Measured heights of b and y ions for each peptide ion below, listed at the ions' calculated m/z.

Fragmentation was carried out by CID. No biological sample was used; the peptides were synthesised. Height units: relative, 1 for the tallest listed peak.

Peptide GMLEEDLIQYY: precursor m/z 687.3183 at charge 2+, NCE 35
302.1533 0.03 [b3]; 345.1445 0.41 [y2]; 431.1959 0.10 [b4]; 473.2031 0.64 [y3];
560.2385 0.16 [b5]; 586.2871 0.50 [y4]; 675.2654 0.13 [b6]; 699.3712 0.06 [y5];
788.3495 0.54 [b7]; 814.3981 0.19 [y6]; 901.4335 1.00 [b8]; 943.4407 0.17 [y7];
1029.4921 0.52 [b9]; 1072.4833 0.05 [y8]; 1185.5674 0.01 [y9]; 1192.5554 0.35 [b10]

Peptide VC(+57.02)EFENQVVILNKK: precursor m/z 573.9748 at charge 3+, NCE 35
260.1064 0.21 [b2]; 275.2078 0.01 [y2]; 308.2130 0.01 [y5++]; 357.7473 0.03 [y6++];
389.1489 0.09 [b3]; 389.2507 0.09 [y3]; 407.2815 0.02 [y7++]; 471.3108 0.01 [y8++];
502.3347 0.07 [y4]; 528.3322 0.06 [y9++]; 536.2173 0.04 [b4]; 592.8535 0.12 [y10++];
615.4188 0.10 [y5]; 665.2599 0.03 [b5]; 666.3877 0.66 [y11++]; 714.4872 0.21 [y6];
779.3029 0.01 [b6]; 787.4058 0.01 [b13++]; 810.9243 1.00 [y13++]; 813.5557 0.06 [y7];
907.3615 0.08 [b7]; 941.6143 0.01 [y8]; 1006.4299 0.03 [b8]; 1055.6571 0.01 [y9];
1105.4983 0.01 [b9]; 1184.6997 0.01 [y10]; 1218.5823 0.01 [b10]; 1331.6664 0.01 [b11];
1331.7682 0.01 [y11]

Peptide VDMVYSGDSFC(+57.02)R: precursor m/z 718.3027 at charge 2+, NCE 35
215.1026 0.01 [b2]; 335.1496 0.04 [y2]; 346.1431 0.18 [b3]; 371.1529 0.01 [y6++];
445.2115 0.20 [b4]; 482.2180 0.05 [y3]; 496.2005 0.02 [y8++]; 545.7347 0.02 [y9++];
569.2501 0.12 [y4]; 608.2748 0.24 [b5]; 611.2550 0.18 [y10++]; 668.7684 0.04 [y11++];
684.2770 0.09 [y5]; 695.3069 0.14 [b6]; 741.2985 0.30 [y6]; 752.3284 0.04 [b7];
828.3305 0.53 [y7]; 867.3553 0.06 [b8]; 954.3873 0.03 [b9]; 991.3938 1.00 [y8];
1090.4623 0.13 [y9]; 1101.4557 0.03 [b10]; 1221.5027 0.04 [y10]; 1261.4863 0.05 [b11];
1336.5297 0.01 [y11]

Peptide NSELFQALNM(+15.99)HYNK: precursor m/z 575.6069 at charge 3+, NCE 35
202.0822 0.11 [b2]; 212.6132 0.01 [y3++]; 261.1557 0.02 [y2]; 281.1426 0.01 [y4++];
331.1248 0.09 [b3]; 354.6603 0.02 [y5++]; 411.6818 0.08 [y6++]; 424.2191 0.02 [y3];
444.2089 0.09 [b4]; 468.2238 0.06 [y7++]; 503.7424 0.07 [y8++]; 567.7717 0.16 [y9++];
591.2773 0.01 [b5]; 641.3058 0.49 [y10++]; 651.3008 0.01 [b11++]; 697.8479 0.48 [y11++];
719.3359 0.02 [b6]; 732.8325 0.01 [b12++]; 762.3692 1.00 [y12++]; 789.8539 0.01 [b13++];
790.3730 0.02 [b7]; 805.8852 0.22 [y13++]; 822.3563 0.03 [y6]; 903.4570 0.01 [b8];
935.4404 0.01 [y7]; 1006.4775 0.01 [y8]; 1017.5000 0.01 [b9]

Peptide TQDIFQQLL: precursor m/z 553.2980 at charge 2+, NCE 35
230.1135 0.02 [b2]; 245.1860 0.32 [y2]; 345.1405 0.12 [b3]; 373.2445 0.38 [y3];
458.2245 0.76 [b4]; 501.3031 0.63 [y4]; 605.2930 0.55 [b5]; 648.3715 0.68 [y5];
733.3515 0.34 [b6]; 761.4556 0.03 [y6]; 861.4101 1.00 [b7]; 876.4825 0.12 [y7];
974.4942 0.56 [b8]

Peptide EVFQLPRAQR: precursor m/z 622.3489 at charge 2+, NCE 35
175.1190 0.02 [y1]; 229.1183 0.07 [b2]; 303.1775 0.04 [y2]; 314.1879 0.06 [y5++];
370.7299 0.10 [y6++]; 374.2146 0.12 [y3]; 376.1867 0.05 [b3]; 434.7592 0.08 [y7++];
471.2638 0.15 [b8++]; 504.2453 0.07 [b4]; 508.2934 0.28 [y8++]; 530.3157 0.02 [y4];
535.2931 0.01 [b9++]; 557.8276 1.00 [y9++]; 627.3685 0.05 [y5]; 714.3821 0.01 [b6];
740.4526 0.07 [y6]; 868.5112 0.04 [y7]; 870.4832 0.07 [b7]; 941.5203 0.04 [b8];
1015.5796 0.03 [y8]; 1069.5789 0.29 [b9]; 1114.6479 0.01 [y9]

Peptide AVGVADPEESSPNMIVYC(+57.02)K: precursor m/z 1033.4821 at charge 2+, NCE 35
307.1435 0.05 [y2]; 327.2027 0.04 [b4]; 398.2398 0.04 [b5]; 470.2068 0.35 [y3];
513.2667 0.22 [b6]; 556.2674 0.01 [y9++]; 569.2752 0.37 [y4]; 610.3195 0.01 [b7];
664.3047 0.01 [y11++]; 682.3593 0.16 [y5]; 739.3621 0.08 [b8]; 777.3524 0.37 [y13++];
813.3997 0.04 [y6]; 834.8658 0.10 [y14++]; 868.4047 0.21 [b9]; 870.3844 0.08 [y15++];
919.9186 0.03 [y16++]; 927.4427 0.04 [y7]; 948.4293 0.31 [y17++]; 955.4367 0.16 [b10];
1024.4955 0.42 [y8]; 1042.4688 0.05 [b11]; 1111.5275 0.40 [y9]; 1139.5215 0.01 [b12];
1198.5594 0.51 [y10]; 1253.5645 0.03 [b13]; 1327.6021 0.20 [y11]; 1384.6050 0.08 [b14];
1456.6447 0.05 [y12]; 1497.6890 0.21 [b15]; 1553.6974 1.00 [y13]; 1596.7574 0.25 [b16];
1668.7244 0.25 [y14]; 1739.7615 0.16 [y15]; 1759.8207 0.05 [b17]; 1838.8300 0.01 [y16];
1895.8513 0.01 [y17]; 1919.8513 0.02 [b18]

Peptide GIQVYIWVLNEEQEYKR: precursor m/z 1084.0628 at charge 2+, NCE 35
303.2139 0.01 [y2]; 398.2398 0.09 [b4]; 466.2773 0.11 [y3]; 548.2569 0.01 [y8++];
561.3031 0.16 [b5]; 595.3198 0.09 [y4]; 604.7990 0.01 [y9++]; 654.3331 0.01 [y10++];
674.3872 0.20 [b6]; 723.3784 0.19 [y5]; 747.3728 0.10 [y11++]; 803.9149 0.05 [y12++];
852.4210 0.22 [y6]; 860.4665 0.26 [b7]; 934.9807 0.18 [y14++]; 959.5349 0.33 [b8];
981.4636 0.22 [y7]; 999.0100 0.17 [y15++]; 1055.5520 0.03 [y16++]; 1072.6190 0.14 [b9];
1095.5065 0.67 [y8]; 1186.6619 0.02 [b10]; 1208.5906 1.00 [y9]; 1307.6591 0.58 [y10];
1315.7045 0.08 [b11]; 1444.7471 0.03 [b12]; 1493.7383 0.99 [y11]; 1572.8057 0.02 [b13];
1606.8224 0.38 [y12]; 1701.8483 0.04 [b14]; 1769.8857 0.16 [y13]; 1864.9116 0.02 [b15];
1868.9541 0.05 [y14]; 1993.0066 0.01 [b16]

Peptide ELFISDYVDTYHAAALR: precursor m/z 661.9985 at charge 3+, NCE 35
243.1339 0.02 [b2]; 251.1608 0.01 [y5++]; 288.2030 0.01 [y2]; 319.6903 0.01 [y6++];
359.2401 0.01 [y3]; 390.2024 0.02 [b3]; 401.2219 0.01 [y7++]; 430.2773 0.01 [y4];
451.7458 0.02 [y8++]; 501.3144 0.01 [y5]; 503.2864 0.02 [b4]; 509.2592 0.05 [y9++];
558.7935 0.06 [y10++]; 590.3184 0.01 [b5]; 638.3733 0.01 [y6]; 640.3251 0.05 [y11++];
697.8386 0.17 [y12++]; 705.3454 0.01 [b6]; 741.3546 1.00 [y13++]; 742.3406 0.18 [b12++];
777.8592 0.01 [b13++]; 797.8966 0.22 [y14++]; 801.4366 0.01 [y7]; 848.8963 0.01 [b15++];
868.4087 0.01 [b7]; 902.4843 0.01 [y8]; 927.9729 0.01 [y16++]; 967.4771 0.01 [b8];
1017.5112 0.01 [y9]; 1082.5040 0.01 [b9]; 1183.5518 0.01 [b10]; 1481.7019 0.01 [y13];
1483.6740 0.01 [b12]

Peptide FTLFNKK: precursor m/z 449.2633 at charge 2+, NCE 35
147.1128 0.04 [y1]; 249.1234 0.26 [b2]; 275.2078 0.02 [y2]; 325.2052 0.14 [y5++];
362.2074 0.02 [b3]; 375.7291 0.26 [y6++]; 376.2105 0.26 [b6++]; 389.2507 0.09 [y3];
509.2758 0.01 [b4]; 536.3191 0.40 [y4]; 623.3188 0.02 [b5]; 649.4032 1.00 [y5];
750.4509 0.18 [y6]; 751.4138 0.11 [b6]

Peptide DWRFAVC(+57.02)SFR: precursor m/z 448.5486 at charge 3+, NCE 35
161.5973 0.01 [y2++]; 175.1190 0.04 [y1]; 229.6110 0.02 [b3++]; 302.1135 0.06 [b2];
303.1452 0.02 [b4++]; 322.1874 0.09 [y2]; 370.1814 0.02 [y6++]; 409.2194 0.43 [y3];
443.7156 0.01 [y7++]; 458.2146 0.04 [b3]; 511.7293 0.03 [b8++]; 521.7662 0.30 [y8++];
569.2501 1.00 [y4]; 585.2635 0.02 [b9++]; 605.2831 0.03 [b4]; 614.8058 0.01 [y9++];
668.3185 0.18 [y5]; 676.3202 0.39 [b5]; 739.3556 0.01 [y6]; 775.3886 0.19 [b6];
886.4240 0.01 [y7]; 935.4193 0.01 [b7]; 1022.4512 0.01 [b8]; 1042.5251 0.01 [y8]

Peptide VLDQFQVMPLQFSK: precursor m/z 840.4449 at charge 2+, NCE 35
328.1867 0.05 [b3]; 381.2133 0.10 [y3]; 456.2453 0.07 [b4]; 475.2624 0.03 [y8++];
509.2718 0.09 [y4]; 539.2917 0.05 [y9++]; 603.3137 0.17 [b5]; 622.3559 0.05 [y5];
719.4086 1.00 [y6]; 731.3723 0.20 [b6]; 734.3687 0.49 [y12++]; 790.9107 0.05 [y13++];
830.4407 0.39 [b7]; 850.4492 0.60 [y7]; 949.5176 0.36 [y8]; 961.4811 0.41 [b8];
1058.5339 0.01 [b9]; 1077.5762 0.20 [y9]; 1171.6180 0.07 [b10]; 1224.6445 0.16 [y10];
1299.6765 0.10 [b11]; 1352.7031 0.02 [y11]; 1446.7450 0.05 [b12]; 1467.7301 0.03 [y12];
1533.7770 0.06 [b13]; 1580.8141 0.01 [y13]

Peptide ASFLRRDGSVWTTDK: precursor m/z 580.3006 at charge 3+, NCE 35
262.1397 0.06 [y2]; 288.1686 0.01 [b5++]; 306.1448 0.01 [b3]; 325.6609 0.01 [y5++];
363.1874 0.03 [y3]; 366.2192 0.04 [b6++]; 375.1951 0.07 [y6++]; 419.2289 0.01 [b4];
423.7327 0.36 [b7++]; 447.2218 0.01 [y8++]; 452.2434 0.02 [b8++]; 464.2351 0.05 [y4];
495.7594 0.03 [b9++]; 545.2936 0.08 [b10++]; 575.3300 0.01 [b5]; 582.7858 0.01 [y10++];
638.3333 0.18 [b11++]; 650.3144 0.07 [y5]; 688.8571 0.09 [b12++]; 717.3784 0.11 [y12++];
731.4311 0.06 [b6]; 739.3810 0.27 [b13++]; 749.3828 0.05 [y6]; 790.9126 0.01 [y13++];
796.8944 1.00 [b14++]; 834.4286 0.01 [y14++]; 836.4149 0.01 [y7]; 846.4581 0.03 [b7];
893.4363 0.14 [y8]; 903.4796 0.01 [b8]; 990.5115 0.01 [b9]; 1008.4633 0.01 [y9];
1089.5800 0.01 [b10]; 1164.5643 0.01 [y10]; 1275.6593 0.01 [b11]

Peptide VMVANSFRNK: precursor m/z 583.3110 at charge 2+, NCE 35
231.1162 0.32 [b2]; 261.1557 0.04 [y2]; 326.1823 0.01 [y5++]; 330.1846 0.14 [b3];
383.2037 0.06 [y6++]; 401.2217 0.08 [b4]; 417.2568 0.09 [y3]; 418.7223 0.16 [y7++];
468.2565 1.00 [y8++]; 510.2582 0.06 [b9++]; 515.2646 0.06 [b5]; 533.7767 0.33 [y9++];
564.3253 0.25 [y4]; 602.2966 0.02 [b6]; 651.3573 0.24 [y5]; 749.3651 0.06 [b7];
765.4002 0.50 [y6]; 836.4373 0.61 [y7]; 905.4662 0.12 [b8]; 935.5057 0.43 [y8];
1019.5091 0.25 [b9]; 1066.5463 0.02 [y9]